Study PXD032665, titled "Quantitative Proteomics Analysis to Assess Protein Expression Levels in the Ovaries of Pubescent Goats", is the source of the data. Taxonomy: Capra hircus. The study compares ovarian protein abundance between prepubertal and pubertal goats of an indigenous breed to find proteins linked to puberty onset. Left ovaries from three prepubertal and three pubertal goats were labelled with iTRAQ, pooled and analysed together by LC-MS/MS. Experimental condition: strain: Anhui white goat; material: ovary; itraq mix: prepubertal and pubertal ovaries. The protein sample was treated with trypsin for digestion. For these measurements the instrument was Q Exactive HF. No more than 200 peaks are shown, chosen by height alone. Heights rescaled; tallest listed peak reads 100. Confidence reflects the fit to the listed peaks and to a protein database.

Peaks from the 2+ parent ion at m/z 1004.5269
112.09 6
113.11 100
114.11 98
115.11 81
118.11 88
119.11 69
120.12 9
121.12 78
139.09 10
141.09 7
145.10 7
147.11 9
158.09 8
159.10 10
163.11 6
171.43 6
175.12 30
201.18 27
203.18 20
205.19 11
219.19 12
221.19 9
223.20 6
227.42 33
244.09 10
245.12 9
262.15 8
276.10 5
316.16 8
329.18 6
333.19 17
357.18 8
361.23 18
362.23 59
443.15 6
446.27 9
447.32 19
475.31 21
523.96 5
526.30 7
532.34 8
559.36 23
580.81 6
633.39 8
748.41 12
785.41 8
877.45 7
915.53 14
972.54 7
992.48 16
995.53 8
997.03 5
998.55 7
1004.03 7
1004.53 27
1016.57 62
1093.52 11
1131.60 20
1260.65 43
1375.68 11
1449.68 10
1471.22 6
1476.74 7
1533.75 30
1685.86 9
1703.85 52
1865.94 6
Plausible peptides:
#1 [iTRAQ8plex]-GLGTDEDTLNEILASR (0.99)
PTMs: an iTRAQ 8-plex tag on the N-terminus; Intensity explained: 77%; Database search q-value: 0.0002; Neutral mass: 2007.039 Da; Stretches of unproven order: L9-E11
What each peak is:
- 112.09: immonium R-NH3
- 113.11: tag reporter
- 114.11: tag reporter
- 115.11: tag reporter
- 118.11: tag reporter
- 119.11: tag reporter
- 120.12: tag reporter
- 121.12: tag reporter
- 158.09: y1-NH3
- 175.12: y1
- 244.09: NE internal
- 245.12: y2-NH3
- 262.15: y2
- 316.16: y3-NH3
- 329.18: TLN internal
- 333.19: y3
- 357.18: LNE internal
- 362.23: b1
- 446.27: y4
- 447.32: a2
- 475.31: b2
- 532.34: b3
- 559.36: y5
- 633.39: b4
- 748.41: b5
- 785.41: y7-NH3
- 877.45: b6
- 915.53: y8
- 992.48: b7
- 995.53: precursor-H2O 2+
- 998.55: y9-H2O
- 1004.53: precursor 2+
- 1016.57: y9
- 1093.52: b8
- 1131.60: y10
- 1260.65: y11
- 1375.68: y12
- 1449.68: b11
- 1476.74: y13
- 1533.75: y14